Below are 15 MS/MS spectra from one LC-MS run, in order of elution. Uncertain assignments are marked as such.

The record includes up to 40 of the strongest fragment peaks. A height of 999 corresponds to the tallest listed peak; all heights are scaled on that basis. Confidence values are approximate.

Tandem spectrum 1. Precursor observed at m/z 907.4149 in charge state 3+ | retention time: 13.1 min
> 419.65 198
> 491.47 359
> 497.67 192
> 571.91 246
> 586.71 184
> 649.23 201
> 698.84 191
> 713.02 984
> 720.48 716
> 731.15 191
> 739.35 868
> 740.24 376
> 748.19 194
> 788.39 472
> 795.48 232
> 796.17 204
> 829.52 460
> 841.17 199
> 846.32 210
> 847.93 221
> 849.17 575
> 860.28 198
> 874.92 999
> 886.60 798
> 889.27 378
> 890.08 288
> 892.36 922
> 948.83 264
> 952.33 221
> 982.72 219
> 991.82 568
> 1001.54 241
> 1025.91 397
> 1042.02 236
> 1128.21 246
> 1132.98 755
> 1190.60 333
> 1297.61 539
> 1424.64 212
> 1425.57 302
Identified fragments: 713.02 is b13++; 739.35 is y7; 991.82 is b19++; 740.24 is y7 13C; 491.47 is b9++; 1425.57 is y14; 1128.21 is y11; 795.48 is b7; 1424.64 is b13; 649.23 is y13++
Proposed peptide: (tmt)-AVGGGSHADEGQEPAGC(cam)GDPQGGQPR [very likely, 90%]
Mods: a TMT 6/10/11-plex tag on the N-terminus and carbamidomethylation on C17 | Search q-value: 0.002

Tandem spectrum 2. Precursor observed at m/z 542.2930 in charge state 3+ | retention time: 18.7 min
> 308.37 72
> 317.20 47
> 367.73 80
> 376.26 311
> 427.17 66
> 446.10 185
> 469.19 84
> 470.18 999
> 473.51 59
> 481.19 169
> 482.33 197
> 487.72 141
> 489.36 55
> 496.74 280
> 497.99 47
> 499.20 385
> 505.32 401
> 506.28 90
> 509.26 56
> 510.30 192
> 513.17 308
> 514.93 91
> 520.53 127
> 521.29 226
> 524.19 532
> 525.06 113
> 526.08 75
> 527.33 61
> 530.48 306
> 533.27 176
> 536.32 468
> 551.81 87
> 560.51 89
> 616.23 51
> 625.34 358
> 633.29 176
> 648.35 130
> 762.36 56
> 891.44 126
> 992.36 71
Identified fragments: 536.32 is precursor-H2O+++; 505.32 is y2; 376.26 is y1; 496.74 is b7++; 521.29 is a3; 446.10 is b6++; 633.29 is y3; 487.72 is b7-H2O++; 648.35 is b4; 891.44 is b6; 506.28 is y2 13C; 551.81 is b8-H2O++; 367.73 is y4++; 992.36 is b7; 762.36 is b5; 489.36 is y6++; 317.20 is y3++
Proposed peptide: (tmt)-M(ox)TAVNETQEK(tmt) [near certain, 99%]
Mods: a TMT 6/10/11-plex tag on the N-terminus, oxidation on M1 and a TMT 6/10/11-plex tag on K10 | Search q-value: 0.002

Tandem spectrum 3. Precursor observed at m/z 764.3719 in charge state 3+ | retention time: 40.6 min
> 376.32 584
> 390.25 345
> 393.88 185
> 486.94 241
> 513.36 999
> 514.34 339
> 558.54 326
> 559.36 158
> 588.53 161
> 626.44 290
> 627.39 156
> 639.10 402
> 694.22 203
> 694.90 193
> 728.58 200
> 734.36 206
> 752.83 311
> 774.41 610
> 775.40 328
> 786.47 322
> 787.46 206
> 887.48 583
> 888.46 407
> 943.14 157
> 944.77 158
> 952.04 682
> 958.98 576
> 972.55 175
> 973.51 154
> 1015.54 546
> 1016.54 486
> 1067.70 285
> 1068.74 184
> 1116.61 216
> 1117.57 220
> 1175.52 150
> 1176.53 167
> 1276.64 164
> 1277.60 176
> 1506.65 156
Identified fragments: 513.36 is y2; 774.41 is b5; 376.32 is y1; 887.48 is b6; 1015.54 is b7; 888.46 is b6 13C; 639.10 is y9++; 390.25 is b1; 514.34 is y2 13C; 775.40 is b5 13C; 786.47 is y4; 626.44 is y3; 486.94 is y6++; 1116.61 is y8; 787.46 is y4 13C; 393.88 is y4++; 972.55 is y6; 1276.64 is y9; 588.53 is b8++; 1175.52 is b8
Proposed peptide: (tmt)-C(cam)PASEIQC(cam)GSGEC(cam)IHK(tmt) [near certain, 99%]
Mods: a TMT 6/10/11-plex tag on the N-terminus, carbamidomethylation on C1, carbamidomethylation on C8, carbamidomethylation on C13 and a TMT 6/10/11-plex tag on K16 | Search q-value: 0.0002

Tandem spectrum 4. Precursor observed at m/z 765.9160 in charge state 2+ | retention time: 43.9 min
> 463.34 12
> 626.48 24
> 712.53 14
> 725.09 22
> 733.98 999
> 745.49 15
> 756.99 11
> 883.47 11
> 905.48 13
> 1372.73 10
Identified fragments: 626.48 is y3; 905.48 is b6; 463.34 is y2
Proposed peptide: (tmt)-ASM(ox)LQEYSK(tmt) [very likely, 90%]
Mods: a TMT 6/10/11-plex tag on the N-terminus, oxidation on M3 and a TMT 6/10/11-plex tag on K9 | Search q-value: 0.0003

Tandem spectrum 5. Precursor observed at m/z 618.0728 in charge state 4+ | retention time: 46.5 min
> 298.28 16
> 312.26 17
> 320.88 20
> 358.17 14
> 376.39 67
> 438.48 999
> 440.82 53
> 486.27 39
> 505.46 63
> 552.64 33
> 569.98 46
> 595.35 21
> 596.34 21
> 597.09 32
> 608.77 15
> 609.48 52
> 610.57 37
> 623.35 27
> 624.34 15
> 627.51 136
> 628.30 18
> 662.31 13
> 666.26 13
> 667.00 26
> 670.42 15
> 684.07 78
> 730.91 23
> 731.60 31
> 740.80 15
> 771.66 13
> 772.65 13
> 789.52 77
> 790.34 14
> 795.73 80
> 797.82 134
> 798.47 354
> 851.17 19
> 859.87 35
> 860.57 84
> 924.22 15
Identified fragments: 438.48 is y5++; 627.51 is b8++; 797.82 is b11++; 795.73 is y11++; 684.07 is b9++; 440.82 is b5++; 569.98 is b7++; 486.27 is b2; 623.35 is b3; 730.91 is y10++; 595.35 is a3; 624.34 is b3 13C
Proposed peptide: (tmt)-QQHQEEEDILDVRDEK(tmt) [near certain, 99%]
Mods: a TMT 6/10/11-plex tag on the N-terminus and a TMT 6/10/11-plex tag on K16 | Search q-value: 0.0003

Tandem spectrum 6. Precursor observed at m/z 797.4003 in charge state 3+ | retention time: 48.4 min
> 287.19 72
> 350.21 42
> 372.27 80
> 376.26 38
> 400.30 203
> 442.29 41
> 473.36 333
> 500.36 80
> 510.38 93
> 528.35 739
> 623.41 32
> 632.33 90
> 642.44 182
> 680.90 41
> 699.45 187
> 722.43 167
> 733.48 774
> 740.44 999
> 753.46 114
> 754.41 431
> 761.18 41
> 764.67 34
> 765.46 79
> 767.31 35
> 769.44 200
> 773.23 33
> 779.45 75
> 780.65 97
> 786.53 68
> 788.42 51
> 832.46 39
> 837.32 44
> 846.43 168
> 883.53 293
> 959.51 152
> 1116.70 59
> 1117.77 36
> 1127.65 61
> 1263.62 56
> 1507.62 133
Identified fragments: 754.41 is b12++; 473.36 is y2; 883.53 is y6; 769.44 is y5-NH3; 699.45 is y4; 846.43 is b14++; 722.43 is y11-H2O++; 959.51 is b16++; 1507.62 is b12; 632.33 is b10++; 779.45 is y13-H2O++; 786.53 is y5; 1127.65 is y8; 1263.62 is b10; 788.42 is y13++; 837.32 is b14-H2O++; 350.21 is y4++; 680.90 is b11++; 442.29 is y6++; 376.26 is y1; 623.41 is b10-H2O++
Proposed peptide: (tmt)-RENGEGGSC(cam)SPFPSPEPK(tmt) [very likely, 90%]
Mods: a TMT 6/10/11-plex tag on the N-terminus, carbamidomethylation on C9 and a TMT 6/10/11-plex tag on K18 | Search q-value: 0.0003

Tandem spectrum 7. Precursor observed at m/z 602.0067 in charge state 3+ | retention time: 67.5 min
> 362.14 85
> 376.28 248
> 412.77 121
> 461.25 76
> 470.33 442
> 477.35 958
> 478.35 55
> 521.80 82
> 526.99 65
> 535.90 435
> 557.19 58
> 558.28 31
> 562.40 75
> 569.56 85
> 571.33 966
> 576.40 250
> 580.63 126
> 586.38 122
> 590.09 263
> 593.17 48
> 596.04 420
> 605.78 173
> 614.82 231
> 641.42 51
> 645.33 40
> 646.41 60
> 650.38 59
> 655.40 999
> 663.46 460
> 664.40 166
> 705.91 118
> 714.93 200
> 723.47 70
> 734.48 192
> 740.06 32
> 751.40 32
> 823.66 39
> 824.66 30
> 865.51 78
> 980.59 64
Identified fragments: 655.40 is b11-H2O++; 571.33 is b9++; 477.35 is y2; 663.46 is y4; 470.33 is b7++; 535.90 is b8++; 596.04 is precursor-H2O+++; 576.40 is y3; 376.28 is y1; 614.82 is b10++; 714.93 is b12++; 734.48 is y5; 605.78 is b10-H2O++; 586.38 is b4; 412.77 is b6++; 705.91 is b12-H2O++; 362.14 is b5++; 865.51 is y6; 461.25 is b7-H2O++; 562.40 is b9-H2O++; 723.47 is b5; 980.59 is y7; 646.41 is y4-NH3; 650.38 is y10-H2O++; 478.35 is y2 13C; 645.33 is y4-H2O
Proposed peptide: (tmt)-GLSVHTDMASVTK(tmt) [near certain, 99%]
Mods: a TMT 6/10/11-plex tag on the N-terminus and a TMT 6/10/11-plex tag on K13 | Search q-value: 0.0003

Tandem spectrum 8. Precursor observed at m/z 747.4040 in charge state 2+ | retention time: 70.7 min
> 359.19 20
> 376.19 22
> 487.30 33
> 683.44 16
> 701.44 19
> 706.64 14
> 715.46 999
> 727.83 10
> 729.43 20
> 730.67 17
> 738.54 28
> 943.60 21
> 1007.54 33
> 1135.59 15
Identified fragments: 487.30 is b2; 1007.54 is y9; 738.54 is precursor-H2O++; 359.19 is b1; 683.44 is b4; 1135.59 is y10
Proposed peptide: (tmt)-EQPVFAM(ox)TGLR [toss-up, 55%]; or (tmt)-EQWK(tmt)EC(cam)R [long shot, 35%]
The evidence is split between these peptides.

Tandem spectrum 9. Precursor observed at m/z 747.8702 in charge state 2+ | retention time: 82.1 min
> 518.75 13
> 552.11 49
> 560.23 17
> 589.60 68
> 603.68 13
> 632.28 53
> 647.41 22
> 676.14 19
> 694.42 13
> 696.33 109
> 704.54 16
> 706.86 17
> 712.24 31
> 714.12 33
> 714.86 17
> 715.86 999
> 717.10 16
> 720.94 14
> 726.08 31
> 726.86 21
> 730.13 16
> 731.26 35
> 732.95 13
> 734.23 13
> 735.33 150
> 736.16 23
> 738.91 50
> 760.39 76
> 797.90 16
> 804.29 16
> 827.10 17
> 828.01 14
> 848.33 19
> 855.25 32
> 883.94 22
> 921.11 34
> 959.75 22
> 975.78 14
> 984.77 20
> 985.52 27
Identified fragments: 735.33 is b5; 760.39 is y6; 738.91 is precursor-H2O++; 736.16 is b5 13C; 647.41 is y5
Proposed peptide: (tmt)-ATSMDLPM(ox)PMR [toss-up, 40%]; or (tmt)-ATSMDLPMPM(ox)R [long shot, 20%]
Too few site-determining ions to place the modification firmly.

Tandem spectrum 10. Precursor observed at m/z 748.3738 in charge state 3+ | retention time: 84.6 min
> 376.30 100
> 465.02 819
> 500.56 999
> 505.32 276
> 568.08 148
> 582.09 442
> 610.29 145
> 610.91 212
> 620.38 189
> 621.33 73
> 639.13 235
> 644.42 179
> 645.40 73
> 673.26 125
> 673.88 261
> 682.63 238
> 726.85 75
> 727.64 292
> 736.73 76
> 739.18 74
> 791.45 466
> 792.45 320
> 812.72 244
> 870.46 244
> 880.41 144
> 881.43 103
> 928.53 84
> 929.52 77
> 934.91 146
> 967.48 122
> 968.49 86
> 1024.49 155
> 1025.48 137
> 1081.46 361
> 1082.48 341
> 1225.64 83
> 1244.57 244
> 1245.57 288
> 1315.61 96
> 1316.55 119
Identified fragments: 500.56 is b7++; 465.02 is b6++; 791.45 is b5; 582.09 is b8++; 1081.46 is y8; 505.32 is y2; 1244.57 is y9; 812.72 is b13++; 682.63 is b11++; 639.13 is b10++; 620.38 is y3; 644.42 is b4; 1024.49 is y7; 934.91 is b15++; 610.29 is b9++; 880.41 is y5; 673.26 is b11-H2O++; 967.48 is y6; 881.43 is y5 13C; 376.30 is y1; 1315.61 is y10; 968.49 is y6 13C; 928.53 is b6; 726.85 is y11++; 645.40 is b4 13C; 621.33 is y3 13C
Proposed peptide: (tmt)-ESVVFHAYGGSMEDEK(tmt) [near certain, 99%]
Mods: a TMT 6/10/11-plex tag on the N-terminus and a TMT 6/10/11-plex tag on K16 | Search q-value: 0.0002

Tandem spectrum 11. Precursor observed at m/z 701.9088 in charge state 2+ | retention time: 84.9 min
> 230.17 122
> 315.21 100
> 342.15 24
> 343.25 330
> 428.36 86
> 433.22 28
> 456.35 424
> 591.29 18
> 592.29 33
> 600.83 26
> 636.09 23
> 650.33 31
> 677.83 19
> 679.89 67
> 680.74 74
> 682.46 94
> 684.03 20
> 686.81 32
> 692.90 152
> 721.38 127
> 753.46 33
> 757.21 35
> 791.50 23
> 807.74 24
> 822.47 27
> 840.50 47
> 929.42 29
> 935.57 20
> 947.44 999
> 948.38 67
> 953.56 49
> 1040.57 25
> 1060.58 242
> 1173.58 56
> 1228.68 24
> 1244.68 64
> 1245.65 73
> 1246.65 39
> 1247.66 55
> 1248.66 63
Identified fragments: 947.44 is y9; 456.35 is b2; 343.25 is b1; 1060.58 is y10; 692.90 is precursor-H2O++; 721.38 is y7; 315.21 is a1; 682.46 is b4; 428.36 is a2; 948.38 is y9 13C; 953.56 is b7; 840.50 is b6; 753.46 is b5; 650.33 is y6; 929.42 is y9-H2O; 433.22 is y4-NH3; 822.47 is b6-H2O; 1040.57 is b8; 1228.68 is b10; 935.57 is b7-H2O
Proposed peptide: (tmt)-LIPEASISTSR [near certain, 99%]
Mods: a TMT 6/10/11-plex tag on the N-terminus | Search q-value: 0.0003

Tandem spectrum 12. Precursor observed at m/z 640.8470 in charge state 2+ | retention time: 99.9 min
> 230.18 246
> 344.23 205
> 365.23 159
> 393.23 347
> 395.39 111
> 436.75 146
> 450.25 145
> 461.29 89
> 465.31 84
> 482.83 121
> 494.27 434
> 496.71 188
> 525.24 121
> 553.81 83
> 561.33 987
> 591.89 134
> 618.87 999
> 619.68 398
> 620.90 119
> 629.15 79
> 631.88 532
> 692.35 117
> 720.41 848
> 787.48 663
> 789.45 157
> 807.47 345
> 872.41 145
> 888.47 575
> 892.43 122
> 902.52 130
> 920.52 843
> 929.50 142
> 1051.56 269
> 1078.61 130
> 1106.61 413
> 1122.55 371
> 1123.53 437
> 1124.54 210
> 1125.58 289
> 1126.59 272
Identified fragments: 561.33 is y4; 720.41 is b4; 920.52 is b6; 787.48 is y6; 888.47 is y7; 631.88 is precursor-H2O++; 494.27 is b2; 1106.61 is b7; 393.23 is b1; 807.47 is b5; 344.23 is y2-NH3; 365.23 is a1; 789.45 is b5-H2O; 902.52 is b6-H2O; 1078.61 is a7
Proposed peptide: (tmt)-YTPESLWR [near certain, 99%]
Mods: a TMT 6/10/11-plex tag on the N-terminus | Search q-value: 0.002

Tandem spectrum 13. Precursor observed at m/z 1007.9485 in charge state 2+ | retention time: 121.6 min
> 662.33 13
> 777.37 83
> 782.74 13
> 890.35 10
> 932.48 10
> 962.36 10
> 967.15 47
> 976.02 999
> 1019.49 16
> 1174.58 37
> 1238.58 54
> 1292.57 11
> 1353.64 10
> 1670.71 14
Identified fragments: 777.37 is b5; 1238.58 is y9; 1019.49 is b7; 1670.71 is y13; 662.33 is b4; 1292.57 is b9; 1353.64 is y10
Proposed peptide: (tmt)-DMGEDLEC(cam)LC(cam)QIM(ox)R [very likely, 90%]
Mods: a TMT 6/10/11-plex tag on the N-terminus, carbamidomethylation on C8, carbamidomethylation on C10 and oxidation on M13 | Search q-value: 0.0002

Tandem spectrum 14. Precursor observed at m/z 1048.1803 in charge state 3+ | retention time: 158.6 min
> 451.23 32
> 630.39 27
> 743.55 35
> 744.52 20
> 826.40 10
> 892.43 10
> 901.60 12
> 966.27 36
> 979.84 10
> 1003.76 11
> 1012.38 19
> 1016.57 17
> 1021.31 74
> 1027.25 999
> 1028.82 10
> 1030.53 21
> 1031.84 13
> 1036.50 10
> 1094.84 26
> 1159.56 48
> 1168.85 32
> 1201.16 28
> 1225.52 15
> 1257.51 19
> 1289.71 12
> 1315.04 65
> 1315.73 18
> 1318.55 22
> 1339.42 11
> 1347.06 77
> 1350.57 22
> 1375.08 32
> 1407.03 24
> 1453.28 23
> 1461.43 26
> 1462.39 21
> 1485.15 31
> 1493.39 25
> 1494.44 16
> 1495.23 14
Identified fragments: 1347.06 is b22++; 1159.56 is b19++; 966.27 is b16++; 743.55 is b5; 451.23 is y3; 630.39 is b4; 1094.84 is b18++; 1407.03 is y24++; 1030.53 is b17++; 744.52 is b5 13C
Proposed peptide: (tmt)-TLGEIPTYGLAGNREEQEELM(ox)DFER [very likely, 90%]
Mods: a TMT 6/10/11-plex tag on the N-terminus and oxidation on M21 | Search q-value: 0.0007

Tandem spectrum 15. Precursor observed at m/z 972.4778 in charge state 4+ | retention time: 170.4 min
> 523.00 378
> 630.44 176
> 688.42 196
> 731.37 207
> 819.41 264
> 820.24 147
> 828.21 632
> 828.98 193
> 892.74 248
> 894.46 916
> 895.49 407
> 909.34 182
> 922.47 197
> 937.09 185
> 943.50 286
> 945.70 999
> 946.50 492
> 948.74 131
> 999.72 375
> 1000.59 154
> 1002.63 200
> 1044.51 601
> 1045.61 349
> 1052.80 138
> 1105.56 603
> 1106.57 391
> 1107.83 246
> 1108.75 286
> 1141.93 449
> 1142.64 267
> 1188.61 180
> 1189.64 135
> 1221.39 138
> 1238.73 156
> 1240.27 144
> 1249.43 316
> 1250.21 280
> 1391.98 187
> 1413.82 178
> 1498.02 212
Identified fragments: 945.70 is b16++; 894.46 is b5; 828.21 is y16++; 1105.56 is b7; 1044.51 is y10; 1141.93 is y22++; 895.49 is b5 13C; 1106.57 is b7 13C; 523.00 is y10++; 999.72 is y19++; 1045.61 is y10 13C; 1249.43 is y25++; 819.41 is y8; 892.74 is y17++; 731.37 is b4; 688.42 is y7; 1391.98 is y28++; 1188.61 is y12; 630.44 is b9++; 820.24 is y8 13C; 1240.27 is y25-H2O++; 1052.80 is b18++; 1189.64 is y12 13C
Proposed peptide: (tmt)-QNMQYPNPGMGSAGNLLTEPLQQGSPQMGGQTGLR [very likely, 90%]
Mods: a TMT 6/10/11-plex tag on the N-terminus | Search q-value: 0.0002

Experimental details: Origin (species): Homo sapiens. The study develops small-molecule molecular glues that reprogram the CRL4-CRBN E3 ligase to degrade the Treg transcription factor Helios. Global proteomics in Jurkat cells treated with DMSO (triplicate) or 1 µM of compound ALV1 or ALV2 for 4 hours assesses degradation selectivity, with all conditions multiplexed in one TMT 11-plex pool analysed as 24 fractions. Experimental condition: run type: fraction series; strain: Jurkat; material: cells; health: T-cell acute lymphoblastic leukemia cell line; time: 4 hours; tmt channels: vehicle (DMSO) x3, ALV1 1 µM, ALV2 1 µM; fraction: 7. Proteolysis was carried out with trypsin. Instrument used: Orbitrap Fusion Lumos. Fragmentation used: CID. The fragment scans are low resolution (about ±0.5 m/z).